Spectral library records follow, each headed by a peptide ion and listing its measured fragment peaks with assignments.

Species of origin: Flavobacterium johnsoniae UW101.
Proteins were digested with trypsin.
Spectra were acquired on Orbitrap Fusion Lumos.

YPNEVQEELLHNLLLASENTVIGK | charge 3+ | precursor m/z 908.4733
m/z 186.123 intensiteit 19 y2-H2O; m/z 198.087 intensiteit 14 int(NT-H2O); m/z 204.133 intensiteit 100 y2; m/z 212.102 intensiteit 50 int(PN); m/z 216.097 intensiteit 29 int(NT); m/z 226.081 intensiteit 14 int(NE-H2O); m/z 228.133 intensiteit 16 int(VQ); m/z 233.127 intensiteit 38 a2;
m/z 244.092 intensiteit 28 int(NE); m/z 252.108 intensiteit 31 int(HN); m/z 258.107 intensiteit 12 int(QE); m/z 261.122 intensiteit 27 b2; m/z 317.217 intensiteit 82 y3; m/z 331.124 intensiteit 13 int(SEN); m/z 339.165 intensiteit 11; m/z 341.144 intensiteit 78 int(PNE);
m/z 341.217 intensiteit 12 int(NLL); m/z 343.160 intensiteit 18 int(NEV); m/z 347.180 intensiteit 15; m/z 365.191 intensiteit 23 int(LHN); m/z 375.165 intensiteit 16 b3; m/z 387.149 intensiteit 14 int(QEE); m/z 395.191 intensiteit 20; m/z 414.160 intensiteit 20;
m/z 416.285 intensiteit 20 y4; m/z 423.186 intensiteit 13; m/z 432.172 intensiteit 14 int(SENT); m/z 440.212 intensiteit 45 int(PNEV); m/z 476.212 intensiteit 15 a4; m/z 478.275 intensiteit 21 int(LLHN); m/z 485.198 intensiteit 12; m/z 503.208 intensiteit 17;
m/z 504.207 intensiteit 38 b4; m/z 513.228 intensiteit 16; m/z 517.332 intensiteit 14 y5; m/z 558.252 intensiteit 12; m/z 568.270 intensiteit 12 int(PNEVQ); m/z 575.280 intensiteit 17 a5; m/z 591.359 intensiteit 19; m/z 603.276 intensiteit 22 b5;
m/z 631.377 intensiteit 13 y6; m/z 652.315 intensiteit 43; m/z 676.824 intensiteit 14 b11++; m/z 677.327 intensiteit 15 b11++ 13C; m/z 708.857 intensiteit 19; m/z 733.846 intensiteit 45 b12++; m/z 776.388 intensiteit 16; m/z 790.388 intensiteit 29 b13++;
m/z 826.355 intensiteit 11; m/z 847.440 intensiteit 28 y8; m/z 849.443 intensiteit 17; m/z 864.416 intensiteit 12; m/z 918.484 intensiteit 47 y9; m/z 939.439 intensiteit 19; m/z 963.486 intensiteit 15; m/z 989.415 intensiteit 13 b8;
m/z 1031.566 intensiteit 35 y10; m/z 1052.527 intensiteit 12; m/z 1093.535 intensiteit 13; m/z 1102.499 intensiteit 13 b9; m/z 1144.650 intensiteit 28 y11; m/z 1206.580 intensiteit 15; m/z 1215.582 intensiteit 13 b10; m/z 1257.718 intensiteit 14
Probability correct: 0.98

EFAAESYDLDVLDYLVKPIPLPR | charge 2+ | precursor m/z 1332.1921
m/z 201.086 intensiteit 13 int(AE); m/z 213.141 intensiteit 4; m/z 229.117 intensiteit 4 int(DL); m/z 231.112 intensiteit 7; m/z 234.493 intensiteit 4; m/z 249.122 intensiteit 12 a2; m/z 255.144 intensiteit 11 y2-NH3; m/z 264.376 intensiteit 3;
m/z 272.170 intensiteit 12 y2; m/z 277.117 intensiteit 18 b2; m/z 279.096 intensiteit 3 int(YD); m/z 288.118 intensiteit 6 int(AES); m/z 290.150 intensiteit 5 int(FAA); m/z 302.150 intensiteit 7; m/z 306.081 intensiteit 3; m/z 312.533 intensiteit 3;
m/z 328.186 intensiteit 6 int(LDV); m/z 330.143 intensiteit 23 b3-H2O; m/z 344.144 intensiteit 7 int(DLD); m/z 348.154 intensiteit 21 b3; m/z 359.156 intensiteit 4 int(AAES); m/z 363.135 intensiteit 3; m/z 366.128 intensiteit 10 int(SYD); m/z 391.196 intensiteit 4 a4;
m/z 392.179 intensiteit 6 int(YDL); m/z 401.180 intensiteit 16 b4-H2O; m/z 419.190 intensiteit 13 b4; m/z 443.211 intensiteit 4 int(DLDV); m/z 461.201 intensiteit 4; m/z 482.306 intensiteit 44 y4; m/z 495.170 intensiteit 5 int(ESYD); m/z 507.207 intensiteit 7 int(YDLD);
m/z 530.222 intensiteit 11 b5-H2O; m/z 548.232 intensiteit 8 b5; m/z 556.293 intensiteit 4; m/z 566.206 intensiteit 4; m/z 567.634 intensiteit 4; m/z 580.236 intensiteit 6; m/z 590.241 intensiteit 6; m/z 594.235 intensiteit 6;
m/z 595.386 intensiteit 3 y5; m/z 599.241 intensiteit 4; m/z 617.255 intensiteit 11 b6-H2O; m/z 635.265 intensiteit 6 b6; m/z 692.442 intensiteit 100 y6; m/z 693.309 intensiteit 5; m/z 723.281 intensiteit 6; m/z 820.536 intensiteit 55 y7;
m/z 876.524 intensiteit 5; m/z 913.348 intensiteit 6 b8; m/z 919.605 intensiteit 29 y8; m/z 921.418 intensiteit 4; m/z 1032.688 intensiteit 25 y9; m/z 1066.488 intensiteit 4; m/z 1123.451 intensiteit 5 b10-H2O; m/z 1141.468 intensiteit 5 b10;
m/z 1195.747 intensiteit 57 y10; m/z 1310.776 intensiteit 43 y11; m/z 1423.856 intensiteit 51 y12; m/z 1522.924 intensiteit 30 y13; m/z 1620.937 intensiteit 5 y14-NH3; m/z 1637.953 intensiteit 31 y14; m/z 1751.037 intensiteit 19 y15; m/z 1866.061 intensiteit 19 y16
Probability correct: 0.99

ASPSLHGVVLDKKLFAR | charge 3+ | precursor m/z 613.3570
m/z 157.096 intensiteit 11 int(GV); m/z 159.076 intensiteit 22 b2; m/z 167.081 intensiteit 13 int(SP-H2O); m/z 173.128 intensiteit 10; m/z 175.118 intensiteit 12 y1; m/z 185.091 intensiteit 19 int(SP); m/z 195.087 intensiteit 8 int(HG); m/z 226.118 intensiteit 9;
m/z 244.128 intensiteit 9 int(DK); m/z 251.150 intensiteit 8 int(LH); m/z 258.144 intensiteit 9; m/z 280.165 intensiteit 10 int(PSL-H2O); m/z 294.155 intensiteit 6 int(HGV); m/z 298.175 intensiteit 5 int(PSL); m/z 309.190 intensiteit 5 y5-NH3++; m/z 317.705 intensiteit 11 y5++;
m/z 325.151 intensiteit 5 b4-H2O; m/z 381.751 intensiteit 65 y6++; m/z 393.223 intensiteit 31 y3; m/z 407.238 intensiteit 13 int(LHGV); m/z 415.727 intensiteit 5 b9-H2O++; m/z 435.234 intensiteit 13 int(PSLH); m/z 461.611 intensiteit 8; m/z 492.254 intensiteit 13 int(PSLHG);
m/z 494.269 intensiteit 13; m/z 495.806 intensiteit 11 y8++; m/z 499.639 intensiteit 8; m/z 500.305 intensiteit 5; m/z 506.306 intensiteit 93 y4; m/z 528.318 intensiteit 12 y14+++; m/z 545.342 intensiteit 7 y9++; m/z 554.663 intensiteit 12;
m/z 560.667 intensiteit 82 y15+++; m/z 560.711 intensiteit 6; m/z 589.679 intensiteit 18 y16+++; m/z 591.323 intensiteit 22 int(PSLHGV); m/z 593.008 intensiteit 10; m/z 594.870 intensiteit 5 y10++; m/z 607.354 intensiteit 9 precursor-H2O+++; m/z 621.334 intensiteit 9;
m/z 623.385 intensiteit 55 y11++; m/z 634.401 intensiteit 70 y5; m/z 690.391 intensiteit 15; m/z 691.914 intensiteit 100 y12++; m/z 731.441 intensiteit 8; m/z 742.318 intensiteit 7; m/z 748.456 intensiteit 21 y13++; m/z 748.957 intensiteit 22 y13++ 13C;
m/z 762.496 intensiteit 36 y6; m/z 777.419 intensiteit 7; m/z 791.971 intensiteit 37 y14++; m/z 792.473 intensiteit 45 y14++ 13C; m/z 797.464 intensiteit 7; m/z 840.497 intensiteit 48 y15++; m/z 848.461 intensiteit 11 b9; m/z 877.521 intensiteit 32 y7;
m/z 918.502 intensiteit 28; m/z 990.605 intensiteit 30 y8; m/z 1025.505 intensiteit 5; m/z 1076.568 intensiteit 13 b11; m/z 1089.671 intensiteit 37 y9; m/z 1188.741 intensiteit 11 y10; m/z 1245.762 intensiteit 40 y11; m/z 1845.507 intensiteit 5
Probability correct: 0.99